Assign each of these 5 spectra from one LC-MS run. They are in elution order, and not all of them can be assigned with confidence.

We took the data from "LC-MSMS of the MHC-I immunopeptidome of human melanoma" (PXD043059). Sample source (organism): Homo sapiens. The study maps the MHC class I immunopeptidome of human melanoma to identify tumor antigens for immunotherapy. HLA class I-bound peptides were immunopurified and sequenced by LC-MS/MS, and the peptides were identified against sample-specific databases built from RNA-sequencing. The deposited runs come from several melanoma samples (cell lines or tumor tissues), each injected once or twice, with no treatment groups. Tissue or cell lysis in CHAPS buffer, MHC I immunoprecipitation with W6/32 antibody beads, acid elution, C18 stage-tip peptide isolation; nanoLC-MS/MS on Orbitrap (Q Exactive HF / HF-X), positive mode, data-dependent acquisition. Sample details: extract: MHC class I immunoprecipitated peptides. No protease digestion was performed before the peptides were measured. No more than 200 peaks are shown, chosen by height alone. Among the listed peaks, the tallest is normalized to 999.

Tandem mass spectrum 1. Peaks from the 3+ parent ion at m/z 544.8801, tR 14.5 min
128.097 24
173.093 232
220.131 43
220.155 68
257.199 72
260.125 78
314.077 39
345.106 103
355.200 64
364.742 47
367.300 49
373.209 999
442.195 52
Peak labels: no ion series assigned
Peptide matches: not identified

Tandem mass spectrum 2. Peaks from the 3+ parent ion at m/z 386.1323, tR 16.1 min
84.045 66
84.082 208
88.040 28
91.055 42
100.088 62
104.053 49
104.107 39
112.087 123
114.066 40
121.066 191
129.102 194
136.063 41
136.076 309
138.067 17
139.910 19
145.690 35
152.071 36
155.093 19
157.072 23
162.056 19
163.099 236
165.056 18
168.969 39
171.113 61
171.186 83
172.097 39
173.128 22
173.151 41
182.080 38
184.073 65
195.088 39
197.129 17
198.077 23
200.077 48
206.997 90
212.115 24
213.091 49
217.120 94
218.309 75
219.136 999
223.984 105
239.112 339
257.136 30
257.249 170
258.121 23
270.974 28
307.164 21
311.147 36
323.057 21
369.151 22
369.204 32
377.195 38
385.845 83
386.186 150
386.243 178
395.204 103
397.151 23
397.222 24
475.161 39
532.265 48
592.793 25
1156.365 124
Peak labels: no ion series assigned
Peptide matches: unknown

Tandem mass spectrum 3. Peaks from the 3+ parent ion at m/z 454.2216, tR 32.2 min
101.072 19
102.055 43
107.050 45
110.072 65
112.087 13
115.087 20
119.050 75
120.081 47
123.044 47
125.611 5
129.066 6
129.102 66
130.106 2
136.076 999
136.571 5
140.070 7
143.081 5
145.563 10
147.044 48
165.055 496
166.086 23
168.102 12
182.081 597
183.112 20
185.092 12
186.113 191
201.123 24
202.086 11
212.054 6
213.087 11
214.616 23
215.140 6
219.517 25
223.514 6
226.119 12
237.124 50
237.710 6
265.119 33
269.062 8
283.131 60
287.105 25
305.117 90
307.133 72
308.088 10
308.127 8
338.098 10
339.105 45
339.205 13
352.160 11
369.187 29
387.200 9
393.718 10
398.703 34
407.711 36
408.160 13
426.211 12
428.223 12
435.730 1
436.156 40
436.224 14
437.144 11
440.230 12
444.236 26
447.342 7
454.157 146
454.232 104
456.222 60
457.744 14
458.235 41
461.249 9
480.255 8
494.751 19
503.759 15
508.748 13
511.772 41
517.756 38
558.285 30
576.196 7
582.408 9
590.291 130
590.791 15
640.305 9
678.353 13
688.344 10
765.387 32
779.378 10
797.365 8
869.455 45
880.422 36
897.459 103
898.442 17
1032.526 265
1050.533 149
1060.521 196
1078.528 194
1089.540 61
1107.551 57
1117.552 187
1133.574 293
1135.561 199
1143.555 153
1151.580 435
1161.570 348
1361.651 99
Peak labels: no ion series assigned
Peptide matches: unassigned

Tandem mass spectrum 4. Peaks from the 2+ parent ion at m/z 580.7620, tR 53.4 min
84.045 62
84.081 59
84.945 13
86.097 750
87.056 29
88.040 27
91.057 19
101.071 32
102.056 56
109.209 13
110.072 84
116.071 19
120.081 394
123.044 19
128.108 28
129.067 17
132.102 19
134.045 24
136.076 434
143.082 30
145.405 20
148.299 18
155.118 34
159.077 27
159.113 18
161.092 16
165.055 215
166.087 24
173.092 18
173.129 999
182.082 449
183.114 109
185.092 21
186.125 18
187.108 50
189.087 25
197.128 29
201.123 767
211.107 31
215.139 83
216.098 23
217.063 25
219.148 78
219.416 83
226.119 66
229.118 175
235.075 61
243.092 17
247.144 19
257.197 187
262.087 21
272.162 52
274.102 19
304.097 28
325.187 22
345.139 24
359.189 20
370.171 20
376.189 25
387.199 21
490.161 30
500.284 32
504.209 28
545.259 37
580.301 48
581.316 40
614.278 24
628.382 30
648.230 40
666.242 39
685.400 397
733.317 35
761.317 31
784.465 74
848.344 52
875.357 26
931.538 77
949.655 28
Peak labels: y_1 +Y = 182.082 | b_2 +TV = 201.123 | b_3 +A = 272.162 | b_4 +S = 359.189 | b_6 +AD = 545.259 | b_2-H2O = 183.114 | b_7-H2O = 614.278 | b_8-H2O = 761.317 | b_9-H2O = 848.344 | a_2 = 173.129 | internal-AS = 159.077 | internal-SM[+15.9949]-H2O = 217.063 | internal-SM[+15.9949] = 235.075 | internal-SAD = 274.102 | internal-ASAD = 345.139 | Imm-L/I = 86.097 | Imm-D = 88.040 | Imm-Y = 136.076
Peptide matches:
#1 TVASADSM[+15.9949]SIY: probable

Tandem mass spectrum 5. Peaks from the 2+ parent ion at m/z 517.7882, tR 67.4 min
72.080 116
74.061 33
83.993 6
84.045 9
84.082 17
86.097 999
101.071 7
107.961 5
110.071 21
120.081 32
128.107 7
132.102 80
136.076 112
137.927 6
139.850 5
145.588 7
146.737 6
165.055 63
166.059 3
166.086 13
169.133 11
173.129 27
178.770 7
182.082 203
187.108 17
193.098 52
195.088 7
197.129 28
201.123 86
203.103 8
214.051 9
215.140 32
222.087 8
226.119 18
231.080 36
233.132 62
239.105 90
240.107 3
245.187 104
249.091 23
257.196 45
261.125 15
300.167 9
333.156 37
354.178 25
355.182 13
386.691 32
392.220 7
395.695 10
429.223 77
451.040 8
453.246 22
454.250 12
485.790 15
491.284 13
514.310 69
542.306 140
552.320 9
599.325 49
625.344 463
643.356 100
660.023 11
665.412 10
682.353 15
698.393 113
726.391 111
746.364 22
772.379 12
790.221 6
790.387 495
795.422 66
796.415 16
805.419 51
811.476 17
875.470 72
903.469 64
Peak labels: y_1 +L = 132.102 | y_2 +I = 245.187 | y_3 +M[+15.9949] = 392.220 | b_4 = 429.223 | b_5 +I = 542.306 | b_6 +T = 643.356 | b_7 +M[+15.9949] = 790.387 | b_7^2 = 395.695 | b_8 +I = 903.469 | b_6-H2O = 625.344 | b_7-CH4SO = 726.391 | b_7-H2O = 772.379 | b_7-H2O^2 = 386.691 | a_5 = 514.310 | precursor-CH4SO^2 = 485.790 | internal-IT-H2O = 197.129 | internal-IT = 215.140 | internal-TM[+15.9949]-H2O = 231.080 | internal-M[+15.9949]I-CO = 233.132 | internal-TM[+15.9949] = 249.091 | internal-M[+15.9949]I = 261.125 | Imm-T = 74.061 | Imm-L/I = 86.097
Peptide matches:
#1 RASNITM[+15.9949]IL: probable